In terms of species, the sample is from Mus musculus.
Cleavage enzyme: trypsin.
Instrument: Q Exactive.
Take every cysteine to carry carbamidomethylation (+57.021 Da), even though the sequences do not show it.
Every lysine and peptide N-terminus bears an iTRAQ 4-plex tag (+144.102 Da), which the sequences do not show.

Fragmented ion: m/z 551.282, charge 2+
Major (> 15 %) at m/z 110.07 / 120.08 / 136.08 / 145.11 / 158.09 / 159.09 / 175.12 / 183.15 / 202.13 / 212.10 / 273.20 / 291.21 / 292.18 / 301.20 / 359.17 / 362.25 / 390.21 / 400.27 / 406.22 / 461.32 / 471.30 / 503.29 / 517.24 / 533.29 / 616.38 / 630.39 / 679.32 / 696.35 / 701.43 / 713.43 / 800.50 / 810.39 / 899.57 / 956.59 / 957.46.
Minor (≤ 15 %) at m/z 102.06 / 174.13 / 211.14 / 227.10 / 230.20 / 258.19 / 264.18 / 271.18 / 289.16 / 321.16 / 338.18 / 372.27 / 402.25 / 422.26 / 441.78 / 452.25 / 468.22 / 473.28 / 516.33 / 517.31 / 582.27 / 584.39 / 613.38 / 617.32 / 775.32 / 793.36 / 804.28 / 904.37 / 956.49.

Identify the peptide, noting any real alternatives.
{"FNPNFYR": 0.99}

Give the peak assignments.
120.08 -> immonium F | 136.08 -> immonium Y | 145.11 -> intact tag | 158.09 -> y(1)-NH3 | 175.12 -> y(1) | 264.18 -> a(1) | 292.18 -> b(1) | 321.16 -> y(2)-NH3 | 338.18 -> y(2) | 359.17 -> int(PNF) | 406.22 -> b(2) | 468.22 -> y(3)-NH3 | 582.27 -> y(4)-NH3 | 617.32 -> b(4) | 679.32 -> y(5)-NH3 | 696.35 -> y(5) | 793.36 -> y(6)-NH3 | 810.39 -> y(6)

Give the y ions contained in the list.
y1, y2, y5 and y6.

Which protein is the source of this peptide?
Ubiquitin-conjugating enzyme E2 Z (Ube2z, Q3UE37), residues 179 to 185.